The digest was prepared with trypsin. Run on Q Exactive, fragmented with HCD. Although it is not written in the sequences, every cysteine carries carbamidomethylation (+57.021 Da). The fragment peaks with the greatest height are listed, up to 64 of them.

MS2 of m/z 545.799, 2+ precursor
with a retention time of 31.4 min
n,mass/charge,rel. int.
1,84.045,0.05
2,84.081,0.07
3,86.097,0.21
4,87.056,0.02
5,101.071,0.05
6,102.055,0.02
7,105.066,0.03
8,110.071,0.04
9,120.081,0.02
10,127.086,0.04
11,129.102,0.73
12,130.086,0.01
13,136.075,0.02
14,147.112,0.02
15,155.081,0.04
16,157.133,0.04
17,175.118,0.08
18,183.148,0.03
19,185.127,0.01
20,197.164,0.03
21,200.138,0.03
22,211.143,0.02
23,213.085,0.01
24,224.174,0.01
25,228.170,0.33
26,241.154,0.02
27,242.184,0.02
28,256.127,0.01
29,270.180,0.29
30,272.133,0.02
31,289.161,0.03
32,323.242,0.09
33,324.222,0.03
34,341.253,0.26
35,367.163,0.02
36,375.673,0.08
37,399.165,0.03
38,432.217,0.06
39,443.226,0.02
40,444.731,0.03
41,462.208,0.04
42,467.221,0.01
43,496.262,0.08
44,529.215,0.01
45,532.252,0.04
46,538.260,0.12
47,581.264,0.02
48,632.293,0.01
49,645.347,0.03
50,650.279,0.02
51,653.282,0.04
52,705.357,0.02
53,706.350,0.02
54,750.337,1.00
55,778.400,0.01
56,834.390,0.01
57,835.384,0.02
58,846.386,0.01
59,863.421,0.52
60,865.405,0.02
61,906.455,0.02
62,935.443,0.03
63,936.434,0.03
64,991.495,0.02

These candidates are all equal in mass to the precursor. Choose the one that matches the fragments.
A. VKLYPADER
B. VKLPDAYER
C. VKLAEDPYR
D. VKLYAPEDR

B fits best.

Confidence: 0.99
Peak identities:
* 750.337 = y6
* 863.421 = y7
* 228.170 = b2
* 341.253 = b3
* 86.097 = imm. L/I
* 538.260 = y4
* 323.242 = b3-H2O
* 496.262 = y8++
* 375.673 = y6++
* 175.118 = y1
* 84.081 = imm. K-NH3
* 432.217 = y7++
* 84.045 = imm. E-H2O
* 653.282 = y5
* 136.075 = imm. Y
* 211.143 = b2-NH3
* 367.163 = y6-NH3++
* 242.184 = internal-KL
* 102.055 = imm. E
* 213.085 = internal-PD
* 467.221 = y3